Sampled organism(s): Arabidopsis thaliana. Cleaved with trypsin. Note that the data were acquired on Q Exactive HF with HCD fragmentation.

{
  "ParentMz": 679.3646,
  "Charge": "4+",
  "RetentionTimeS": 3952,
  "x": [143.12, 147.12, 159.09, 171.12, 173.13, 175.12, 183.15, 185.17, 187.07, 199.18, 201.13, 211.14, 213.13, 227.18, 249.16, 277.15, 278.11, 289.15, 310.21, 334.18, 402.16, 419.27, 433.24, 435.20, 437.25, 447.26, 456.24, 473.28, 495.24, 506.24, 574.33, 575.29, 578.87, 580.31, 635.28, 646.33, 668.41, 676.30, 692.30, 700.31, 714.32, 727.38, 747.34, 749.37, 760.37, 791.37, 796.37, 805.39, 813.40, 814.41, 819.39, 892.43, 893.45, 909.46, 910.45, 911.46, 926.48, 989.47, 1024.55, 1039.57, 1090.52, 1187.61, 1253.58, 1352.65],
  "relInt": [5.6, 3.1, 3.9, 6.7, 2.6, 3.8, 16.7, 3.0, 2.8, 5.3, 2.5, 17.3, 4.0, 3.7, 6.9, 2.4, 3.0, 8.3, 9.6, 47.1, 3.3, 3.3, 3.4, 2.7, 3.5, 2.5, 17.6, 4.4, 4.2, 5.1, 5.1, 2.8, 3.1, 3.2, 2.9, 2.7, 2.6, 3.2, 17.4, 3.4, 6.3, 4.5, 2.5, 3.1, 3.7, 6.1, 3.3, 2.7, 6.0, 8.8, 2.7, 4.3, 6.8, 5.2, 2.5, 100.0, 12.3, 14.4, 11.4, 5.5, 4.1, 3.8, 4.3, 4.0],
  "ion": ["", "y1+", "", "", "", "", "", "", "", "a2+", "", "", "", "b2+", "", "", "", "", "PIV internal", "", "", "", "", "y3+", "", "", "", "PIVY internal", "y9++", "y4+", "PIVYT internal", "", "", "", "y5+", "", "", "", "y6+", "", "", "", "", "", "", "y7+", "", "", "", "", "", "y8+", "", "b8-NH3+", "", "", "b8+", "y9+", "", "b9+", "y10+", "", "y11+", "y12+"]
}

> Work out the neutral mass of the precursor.
With 1.00728 as the proton mass, (m/z − 1.00728) × 4 = 2713.429 Da.

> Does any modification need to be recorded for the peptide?
Yes, it carries carbamidomethylation on C22.

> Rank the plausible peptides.
LLIDNVEELLPIVYTPTVGEAC(+57.02)QK
Certainty: 0.99

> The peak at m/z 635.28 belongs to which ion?
The identity of the m/z 635.28 peak is y5+: the last 5 residues (EACQK), charge 1+.

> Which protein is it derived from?
NADP-dependent malic enzyme 1 (NADP-ME1, O82191), residues 116 to 139 (other genes whose proteins hold it: 2).

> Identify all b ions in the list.
b2, b8 and b9.